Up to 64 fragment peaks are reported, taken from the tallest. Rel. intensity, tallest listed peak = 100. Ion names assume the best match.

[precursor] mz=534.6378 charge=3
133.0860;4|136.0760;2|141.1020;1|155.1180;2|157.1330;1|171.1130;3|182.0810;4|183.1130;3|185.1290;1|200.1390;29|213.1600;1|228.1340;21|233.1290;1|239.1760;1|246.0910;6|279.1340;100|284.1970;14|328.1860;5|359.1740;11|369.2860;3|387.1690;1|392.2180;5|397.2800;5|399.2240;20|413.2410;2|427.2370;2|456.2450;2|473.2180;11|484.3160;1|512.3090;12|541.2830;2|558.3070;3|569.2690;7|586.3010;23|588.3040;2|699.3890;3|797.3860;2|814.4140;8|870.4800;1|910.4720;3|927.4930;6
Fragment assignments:
182.08  y1
279.13  y2
392.22  y3
228.13  b2
359.17  b3
473.22  b4
586.30  b5
699.39  b6
814.41  b7
927.49  b8
569.27  b5-NH3
797.39  b7-NH3
910.47  b8-NH3
200.14  a2
558.31  a5
157.13  internal AI-CO
171.11  internal VA
185.13  internal AI
213.16  internal IV
246.09  internal MN
284.20  internal IVA
328.19  internal DIV
397.28  internal IVAI
399.22  internal DIVA
456.25  internal NLID
136.08  Y immonium
Peptide candidates:
* NIMNLIDIVAIIPY: toss-up, 50%
* NIMNIIDIVAIIPY: toss-up, 50%
The I/L forms fit the peaks equally well.
Neutral mass: 1600.892 Da

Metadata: The sample is from Mus musculus. Conditions of this sample: material: brain. Enzyme: trypsin. Mass spectrometer: Q Exactive.